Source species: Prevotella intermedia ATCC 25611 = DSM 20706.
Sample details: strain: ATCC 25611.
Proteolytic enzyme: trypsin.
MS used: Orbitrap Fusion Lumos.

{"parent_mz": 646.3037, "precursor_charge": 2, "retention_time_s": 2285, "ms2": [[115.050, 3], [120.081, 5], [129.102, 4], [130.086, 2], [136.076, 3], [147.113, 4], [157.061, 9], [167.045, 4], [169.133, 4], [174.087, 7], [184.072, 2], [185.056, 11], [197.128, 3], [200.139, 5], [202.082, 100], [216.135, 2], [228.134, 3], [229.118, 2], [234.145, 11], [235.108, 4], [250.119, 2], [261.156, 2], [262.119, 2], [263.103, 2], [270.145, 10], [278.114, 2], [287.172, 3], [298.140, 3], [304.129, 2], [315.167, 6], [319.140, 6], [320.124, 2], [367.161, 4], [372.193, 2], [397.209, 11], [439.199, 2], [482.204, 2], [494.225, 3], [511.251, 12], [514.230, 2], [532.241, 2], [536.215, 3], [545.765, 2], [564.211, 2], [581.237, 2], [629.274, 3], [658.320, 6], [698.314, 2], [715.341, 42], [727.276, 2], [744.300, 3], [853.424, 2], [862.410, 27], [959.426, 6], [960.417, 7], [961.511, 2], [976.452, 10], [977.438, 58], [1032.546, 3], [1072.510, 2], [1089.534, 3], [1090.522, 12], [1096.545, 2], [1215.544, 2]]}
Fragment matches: y_1 +K (147.113), y_2 +S (234.145), y_3 +Y (397.209), y_4 +N (511.251), y_5 +F (658.320), y_6 +G (715.341), y_7 +F (862.410), y_8 +N[Deamidated] (977.438), y_9 +I (1090.522), y_9^2 (545.765), b_2 +SN (202.082), b_3 +I (315.167), y_1-18 (129.102), y_1-17 (130.086), y_2-18 (216.135), y_4-17 (494.225), y_6-17 (698.314), y_8-18 (959.426), y_8-17 (960.417), y_9-18 (1072.510), b_2-18 (184.072), b_2-17 (185.056), b_3-17 (298.140), a_2 (174.087), a_3 (287.172), internal NI-28 (200.139), internal NI (228.134), internal IN[Deamidated] (229.118), internal N[Deamidated]F-28 (235.108), internal NY-28 (250.119), internal FN (262.119), internal N[Deamidated]F (263.103), internal NY (278.114), internal GFN (319.140), internal N[Deamidated]FG (320.124), internal GFNY (482.204), F immonium (120.081), Y immonium (136.076)
Putative peptide: SNIN[Deamidated]FGFNYSK
Match probability: 99%
Modified residues: deamidation on N4; Calculated monoisotopic mass: 1290.5881 Da; Precursor error: +3.7 ppm; Share of listed intensity explained: 82%; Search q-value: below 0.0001; Order taken from the database: S1-N2